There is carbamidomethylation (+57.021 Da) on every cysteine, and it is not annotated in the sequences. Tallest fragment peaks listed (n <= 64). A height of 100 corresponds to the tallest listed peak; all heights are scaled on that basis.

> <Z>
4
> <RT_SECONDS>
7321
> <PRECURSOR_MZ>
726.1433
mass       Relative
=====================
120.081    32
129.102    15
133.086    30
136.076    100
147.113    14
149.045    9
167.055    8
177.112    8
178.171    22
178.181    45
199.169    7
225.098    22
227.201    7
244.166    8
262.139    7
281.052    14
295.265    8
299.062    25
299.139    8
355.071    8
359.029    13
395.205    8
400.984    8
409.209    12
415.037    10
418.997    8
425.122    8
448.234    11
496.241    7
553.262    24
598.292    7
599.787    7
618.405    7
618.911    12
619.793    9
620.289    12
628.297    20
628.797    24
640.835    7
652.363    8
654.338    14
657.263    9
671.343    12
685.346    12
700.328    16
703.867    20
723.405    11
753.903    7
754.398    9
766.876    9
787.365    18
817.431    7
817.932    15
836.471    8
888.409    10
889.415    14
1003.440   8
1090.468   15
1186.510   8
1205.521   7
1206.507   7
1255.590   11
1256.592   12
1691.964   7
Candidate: KLPETGTHDSAGLVVAGLMSTLAAYGLTK
Estimated confidence: 90%
PTMs: none
Molecular formula: C128H213N33O41S
Calculated mass: 2900.5317 Da
Explained intensity: 21%
Bonds covered: 6 of 28
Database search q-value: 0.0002
Measured neutral mass: 2900.544 Da
Stretches of unproven order: K1-L13, V15-G17, L18-L22, A24-T28
Labelled peaks:
m/z 129.102: y1-H2O
m/z 136.076: Imm-Y
m/z 147.113: y1
m/z 652.363: y6
m/z 654.338: b13(2+)
m/z 703.867: b14(2+)
m/z 723.405: y7
m/z 817.431: b17(2+)
Probably mixed in: SHGLKPMAFNDGIYYNSDTSFGSFDK, 4+, precursor 725.33. Ions: b2 225.098, y2 262.139, b4 395.205, y3 409.209, y4 496.241, y5 553.262, y6 700.328, y7 787.365, y8 888.409, y9 1003.440, y10 1090.468, b12 1255.590

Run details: The digest was prepared with trypsin. The peptide ions were fragmented by HCD; the mass spectrometer was Orbitrap Fusion Lumos.